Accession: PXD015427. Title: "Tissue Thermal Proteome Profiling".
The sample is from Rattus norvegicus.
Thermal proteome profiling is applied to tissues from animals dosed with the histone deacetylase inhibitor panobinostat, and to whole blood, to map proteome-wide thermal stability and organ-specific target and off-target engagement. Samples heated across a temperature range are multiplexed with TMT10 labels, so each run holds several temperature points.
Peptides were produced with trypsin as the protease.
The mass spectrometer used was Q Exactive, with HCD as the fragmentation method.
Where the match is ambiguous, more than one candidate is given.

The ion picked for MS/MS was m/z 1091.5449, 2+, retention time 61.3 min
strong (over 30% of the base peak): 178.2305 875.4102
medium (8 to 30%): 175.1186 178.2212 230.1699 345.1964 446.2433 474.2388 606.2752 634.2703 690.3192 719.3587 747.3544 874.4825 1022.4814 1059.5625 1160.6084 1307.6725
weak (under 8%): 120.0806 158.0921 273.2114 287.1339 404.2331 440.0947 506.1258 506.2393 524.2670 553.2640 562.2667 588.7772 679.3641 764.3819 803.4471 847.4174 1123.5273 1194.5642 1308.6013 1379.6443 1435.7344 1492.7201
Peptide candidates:
1. (tmt)-DEC(cam)LQFTANALALAMER | very high, 99%
Modified residues: a TMT 6/10/11-plex tag on the N-terminus and carbamidomethylation on C3; Molecular formula: C90[13C]4H153N24[15N]O30S2; Explained intensity: 66%; Cleavages seen: 13 of 16; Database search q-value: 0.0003; Order not fixed by the main ion series: A12-L13, A14-E16
Labelled peaks: 120.08 is Imm-F; 158.09 is y1-17; 175.12 is y1; 230.17 is cleaved tag; 287.13 is y2-17; 345.20 is b1; 446.24 is a2; 474.24 is b2; 506.24 is y4; 606.28 is a3; 634.27 is b3; 719.36 is a4; 747.35 is b4; 803.45 is y7; 847.42 is a5; 874.48 is y8; 875.41 is b5; 1022.48 is b6; 1059.56 is y10; 1123.53 is b7; 1160.61 is y11; 1194.56 is b8; 1307.67 is y12; 1308.60 is b9; 1379.64 is b10; 1435.73 is y13; 1492.72 is b11